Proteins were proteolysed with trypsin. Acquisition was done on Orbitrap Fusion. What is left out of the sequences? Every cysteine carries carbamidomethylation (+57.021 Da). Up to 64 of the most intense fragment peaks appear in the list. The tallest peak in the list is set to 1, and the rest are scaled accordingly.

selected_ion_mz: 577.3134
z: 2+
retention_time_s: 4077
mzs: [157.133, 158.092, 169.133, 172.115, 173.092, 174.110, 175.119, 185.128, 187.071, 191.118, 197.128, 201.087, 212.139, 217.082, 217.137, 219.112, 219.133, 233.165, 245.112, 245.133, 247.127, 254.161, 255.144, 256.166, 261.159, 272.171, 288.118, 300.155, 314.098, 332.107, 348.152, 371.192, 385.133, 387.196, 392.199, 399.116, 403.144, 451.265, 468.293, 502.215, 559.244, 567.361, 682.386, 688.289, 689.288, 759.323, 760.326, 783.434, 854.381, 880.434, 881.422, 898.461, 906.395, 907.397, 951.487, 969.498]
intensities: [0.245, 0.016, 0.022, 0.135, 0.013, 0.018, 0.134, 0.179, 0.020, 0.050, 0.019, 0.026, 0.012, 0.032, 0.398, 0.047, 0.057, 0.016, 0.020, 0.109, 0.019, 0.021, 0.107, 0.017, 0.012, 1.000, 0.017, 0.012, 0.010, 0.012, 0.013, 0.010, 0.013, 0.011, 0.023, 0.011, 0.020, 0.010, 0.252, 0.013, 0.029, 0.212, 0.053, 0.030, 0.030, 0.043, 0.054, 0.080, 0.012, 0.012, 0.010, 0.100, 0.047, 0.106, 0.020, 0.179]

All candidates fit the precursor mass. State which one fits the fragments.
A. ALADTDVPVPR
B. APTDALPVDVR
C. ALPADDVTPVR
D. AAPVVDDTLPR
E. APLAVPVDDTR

The answer is A.

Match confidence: near certain, 99%
Identified fragments: 157.133 -> a(2) | 158.092 -> y(1)-NH3 | 169.133 -> int(VP-CO) | 175.119 -> y(1) | 185.128 -> b(2) | 187.071 -> int(AD) | 197.128 -> int(VP) | 217.082 -> int(DT) | 254.161 -> y(2)-H2O | 255.144 -> y(2)-NH3 | 256.166 -> b(3) | 272.171 -> y(2) | 288.118 -> int(ADT) | 300.155 -> int(LAD) | 314.098 -> int(DTD-H2O) | 332.107 -> int(DTD) | 371.192 -> b(4) | 403.144 -> int(ADTD) | 451.265 -> y(4)-NH3 | 468.293 -> y(4) | 567.361 -> y(5) | 682.386 -> y(6) | 783.434 -> y(7) | 898.461 -> y(8) | 951.487 -> y(9)-H2O | 969.498 -> y(9)
Likely also present: MIFAEGDDPR (2+, m/z 575.76): 245.133 -> b(2) | 387.196 -> y(3) | 392.199 -> b(3) | 559.244 -> y(5) | 688.289 -> y(6) | 759.323 -> y(7) | 906.395 -> y(8)